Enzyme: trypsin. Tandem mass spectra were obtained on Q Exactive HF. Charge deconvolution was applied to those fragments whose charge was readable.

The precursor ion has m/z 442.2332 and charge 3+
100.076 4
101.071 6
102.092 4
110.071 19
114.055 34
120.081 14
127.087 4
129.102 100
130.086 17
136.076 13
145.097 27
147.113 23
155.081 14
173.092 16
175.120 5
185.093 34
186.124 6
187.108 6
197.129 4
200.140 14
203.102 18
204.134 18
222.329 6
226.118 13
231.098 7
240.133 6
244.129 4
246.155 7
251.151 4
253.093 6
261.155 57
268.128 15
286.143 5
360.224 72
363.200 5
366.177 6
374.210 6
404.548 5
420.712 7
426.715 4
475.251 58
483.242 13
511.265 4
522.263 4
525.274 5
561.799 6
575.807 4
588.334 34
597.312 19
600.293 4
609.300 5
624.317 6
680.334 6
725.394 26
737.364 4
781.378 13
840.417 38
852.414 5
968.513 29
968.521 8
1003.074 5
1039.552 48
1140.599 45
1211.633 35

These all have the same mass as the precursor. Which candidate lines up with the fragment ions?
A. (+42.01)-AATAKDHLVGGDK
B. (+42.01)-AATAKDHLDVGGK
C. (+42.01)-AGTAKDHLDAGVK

Answer: B, (+42.01)-AATAKDHLDVGGK. Series b and y, matched ions: 16 for A, 20 for B and 3 for C.

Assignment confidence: secure
Matched peaks:
110.07 → immonium H
114.06 → b1
129.10 → y1-18
130.09 → y1-17
145.10 → internal AT-28
147.11 → y1
155.08 → internal AT-18
173.09 → internal AT
185.09 → b2
186.12 → y2-18
187.11 → y2-17
200.14 → internal AK
204.13 → y2
244.13 → y3-17
251.15 → internal HL
253.09 → internal DH
261.16 → y3
268.13 → b3-18
286.14 → b3
360.22 → y4
363.20 → y7^2+
366.18 → internal DHL
404.55 → y12^3+
420.71 → y8^2+
475.25 → y5
483.24 → b9^2+
561.80 → y11-18^2+
588.33 → y6
597.31 → y12-18^2+
600.29 → b6
725.39 → y7
737.36 → b7
840.42 → y8
968.51 → y9
1039.55 → y10
1140.60 → y11
1211.63 → y12